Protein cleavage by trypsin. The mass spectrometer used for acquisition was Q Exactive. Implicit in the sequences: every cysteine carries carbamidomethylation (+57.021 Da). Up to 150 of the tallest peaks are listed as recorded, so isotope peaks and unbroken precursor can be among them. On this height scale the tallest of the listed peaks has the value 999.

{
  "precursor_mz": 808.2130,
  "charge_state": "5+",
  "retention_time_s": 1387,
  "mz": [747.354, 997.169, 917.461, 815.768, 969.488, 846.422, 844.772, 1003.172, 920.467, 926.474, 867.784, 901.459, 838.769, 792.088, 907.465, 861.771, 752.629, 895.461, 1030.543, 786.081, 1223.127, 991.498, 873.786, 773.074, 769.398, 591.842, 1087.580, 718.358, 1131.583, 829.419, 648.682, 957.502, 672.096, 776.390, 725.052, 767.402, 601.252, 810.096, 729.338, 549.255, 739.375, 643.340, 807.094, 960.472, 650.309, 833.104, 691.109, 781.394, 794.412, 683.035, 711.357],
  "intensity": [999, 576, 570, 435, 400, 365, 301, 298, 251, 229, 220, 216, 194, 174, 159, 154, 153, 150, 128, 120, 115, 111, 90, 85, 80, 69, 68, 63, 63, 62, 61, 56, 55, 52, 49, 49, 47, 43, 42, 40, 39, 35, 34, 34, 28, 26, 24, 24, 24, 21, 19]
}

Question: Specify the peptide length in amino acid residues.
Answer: Peptide length = 40 residues.

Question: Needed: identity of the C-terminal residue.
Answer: Lysine [K].

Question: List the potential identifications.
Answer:
  GAGSIKEWKPKPVVNHNTTQGSGASSTGETLAVPTEASDK [firm, 99%]

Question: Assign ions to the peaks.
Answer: y5 (549.255); b11²⁺ (591.842); PTEASD internal (601.252); b7 (643.340); b18³⁺ (648.682); y6 (650.309); b20³⁺ (725.052); y7-H2O (729.338); y7 (747.354); b22³⁺ (773.074); b23³⁺ (792.088); b24³⁺ (815.768); b8 (829.419); b25³⁺ (844.772); y8 (846.422); b26³⁺ (873.786); b27³⁺ (907.465); y9 (917.461); b28³⁺ (926.474); b9 (957.502); b29³⁺ (969.488); b30³⁺ (1003.172); y10 (1030.543); y11 (1131.583); b24²⁺ (1223.127)

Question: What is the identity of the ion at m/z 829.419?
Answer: The signal at m/z 829.419 corresponds to b8, namely the first 8 residues (GAGSIKEW), charge 1+.

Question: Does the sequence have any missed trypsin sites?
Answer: Yes, 1; the enzyme did not cut after K6.